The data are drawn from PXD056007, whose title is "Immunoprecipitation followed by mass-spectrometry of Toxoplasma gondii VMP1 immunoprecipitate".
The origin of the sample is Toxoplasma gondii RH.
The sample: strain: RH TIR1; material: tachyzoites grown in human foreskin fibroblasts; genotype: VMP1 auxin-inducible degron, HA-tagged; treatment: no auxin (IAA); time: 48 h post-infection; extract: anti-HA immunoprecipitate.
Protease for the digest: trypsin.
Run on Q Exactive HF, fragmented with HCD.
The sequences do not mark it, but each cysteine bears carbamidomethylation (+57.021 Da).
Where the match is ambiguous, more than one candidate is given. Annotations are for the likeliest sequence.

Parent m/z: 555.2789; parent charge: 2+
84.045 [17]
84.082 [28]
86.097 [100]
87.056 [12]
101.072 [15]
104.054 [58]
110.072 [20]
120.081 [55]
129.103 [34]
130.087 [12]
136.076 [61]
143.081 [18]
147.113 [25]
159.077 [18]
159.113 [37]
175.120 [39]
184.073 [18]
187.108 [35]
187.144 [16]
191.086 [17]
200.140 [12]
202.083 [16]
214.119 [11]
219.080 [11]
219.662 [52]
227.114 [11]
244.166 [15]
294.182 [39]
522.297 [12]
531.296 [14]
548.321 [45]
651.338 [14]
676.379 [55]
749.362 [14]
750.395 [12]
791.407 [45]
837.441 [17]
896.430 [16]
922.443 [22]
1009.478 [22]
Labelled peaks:
- y1+, 147.113
- y2+, 294.182
- y4+, 522.297
- y5+, 651.338
- y7+, 837.441
- b3+, 202.083
- y1-H2O+, 129.103
- y1-NH3+, 130.087
- b3-H2O+, 184.073
- a2+, 87.056
- imm(E-H2O), 84.045
- imm(K-NH3), 84.082
- imm(L/I), 86.097
- imm(F), 120.081
Peptide call: GGSASVELDFK, 0.99
Modifications: none; Elemental formula: C48H76N12O18; Precursor error: +2.9 ppm; Explained intensity: 37%; Cleavages seen: 6 of 10; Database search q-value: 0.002; Organism: Toxoplasma gondii; Observed mass: 1108.543 Da; Residues whose order the peaks leave open: G1-S3, S5-V6, L8-D9